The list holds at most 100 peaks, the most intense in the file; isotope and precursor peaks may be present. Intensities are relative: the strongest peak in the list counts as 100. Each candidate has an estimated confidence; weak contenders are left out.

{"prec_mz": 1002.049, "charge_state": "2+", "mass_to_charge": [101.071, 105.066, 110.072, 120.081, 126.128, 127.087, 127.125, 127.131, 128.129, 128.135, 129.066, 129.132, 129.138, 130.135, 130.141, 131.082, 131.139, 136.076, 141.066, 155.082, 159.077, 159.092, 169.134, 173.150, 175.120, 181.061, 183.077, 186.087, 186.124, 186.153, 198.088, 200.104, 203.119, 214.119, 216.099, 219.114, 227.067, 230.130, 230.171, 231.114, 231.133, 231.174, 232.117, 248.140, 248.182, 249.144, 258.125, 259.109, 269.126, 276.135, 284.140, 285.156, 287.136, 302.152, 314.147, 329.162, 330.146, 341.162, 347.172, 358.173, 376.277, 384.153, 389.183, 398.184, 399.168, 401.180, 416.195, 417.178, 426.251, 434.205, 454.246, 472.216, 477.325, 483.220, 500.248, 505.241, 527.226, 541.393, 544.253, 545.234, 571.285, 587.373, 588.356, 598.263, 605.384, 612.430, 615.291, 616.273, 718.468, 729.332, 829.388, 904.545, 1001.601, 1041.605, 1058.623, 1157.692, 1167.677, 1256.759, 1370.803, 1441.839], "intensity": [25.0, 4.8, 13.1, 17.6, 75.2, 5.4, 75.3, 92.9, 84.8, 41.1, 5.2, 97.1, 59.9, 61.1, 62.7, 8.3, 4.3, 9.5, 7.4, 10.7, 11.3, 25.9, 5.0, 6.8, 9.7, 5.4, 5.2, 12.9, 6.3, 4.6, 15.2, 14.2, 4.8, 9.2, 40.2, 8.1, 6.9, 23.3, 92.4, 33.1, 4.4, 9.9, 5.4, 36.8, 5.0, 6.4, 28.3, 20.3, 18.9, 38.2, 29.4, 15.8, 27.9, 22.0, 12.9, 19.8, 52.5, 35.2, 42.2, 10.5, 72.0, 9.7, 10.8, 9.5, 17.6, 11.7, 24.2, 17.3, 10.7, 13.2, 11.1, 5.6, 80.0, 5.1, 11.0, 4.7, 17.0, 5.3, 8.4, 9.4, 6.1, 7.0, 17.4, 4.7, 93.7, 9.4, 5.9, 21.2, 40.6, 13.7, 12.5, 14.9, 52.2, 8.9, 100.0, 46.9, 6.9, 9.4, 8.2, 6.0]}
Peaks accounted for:
- a1, 101.071
- imm. F, 120.081
- tag reporter, 126.128
- internal GP-CO, 127.087
- tag reporter, 127.125
- tag reporter, 127.131
- tag reporter, 128.129
- tag reporter, 128.135
- tag reporter, 129.132
- tag reporter, 129.138
- tag reporter, 130.135
- tag reporter, 130.141
- internal AS-CO, 131.082
- tag reporter, 131.139
- internal AS-H2O, 141.066
- internal GP, 155.082
- internal AS, 159.077
- imm. W, 159.092
- internal AN, 186.087
- internal NV-CO, 186.124
- internal SQ-H2O, 198.088
- internal QA, 200.104
- internal NV, 214.119
- internal SQ, 216.099
- internal FA, 219.114
- cleaved tag, 230.171
- cleaved tag iso1, 231.174
- a2, 248.140
- a2 iso1, 249.144
- b2-H2O, 258.125
- b2-NH3, 259.109
- internal ASQ-H2O, 269.126
- b2, 276.135
- internal PW, 284.140
- internal ANV, 285.156
- internal ASQ, 287.136
- internal QAN, 314.147
- b3-H2O, 329.162
- b3-NH3, 330.146
- internal GPW, 341.162
- b3, 347.172
- internal ASQA, 358.173
- y1, 376.277
- internal SQAN, 401.180
- b4-H2O, 416.195
- b4-NH3, 417.178
- b4, 434.205
- internal GPWI, 454.246
- y2, 477.325
- b5-H2O, 544.253
- b5-NH3, 545.234
- y3-H2O, 587.373
- y3-NH3, 588.356
- y3, 605.384
- b6-H2O, 615.291
- b6-NH3, 616.273
- y4, 718.468
- b7-H2O, 729.332
- b8-NH3, 829.388
- y5, 904.545
- y7-NH3, 1041.605
- y7, 1058.623
- y8, 1157.692
- y9, 1256.759
- y10, 1370.803
- y11, 1441.839
Rank 1: QFASQANVVGPWIQTK(tmt) (very high)
Modifications: a TMT 6/10/11-plex tag on K16 | Elemental formula: C89[13C]4H144N23[15N]O25 | Calculated mass: 2002.0839 Da | Share of listed intensity explained: 85% | Bond coverage: 13 of 15 | Protein match: Alpha-actinin-4 (ACTN4, O43707) | Measured neutral mass: 2002.083 Da

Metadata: The material is from Homo sapiens. Experimental condition: strain: iPSC line with NKX2-1 GFP and SFTPC tdTomato reporters; material: iPSC-derived alveolar epithelial type 2 cells; genotype: doxycycline-inducible KRAS G12D in AAVS1; extract: whole proteome; tmt mix: doxycycline vs vehicle. The protease used was trypsin. Note that the instrument was Q Exactive HF-X. Fragment m/z values are singly charged equivalents where a charge could be assigned, and as recorded otherwise.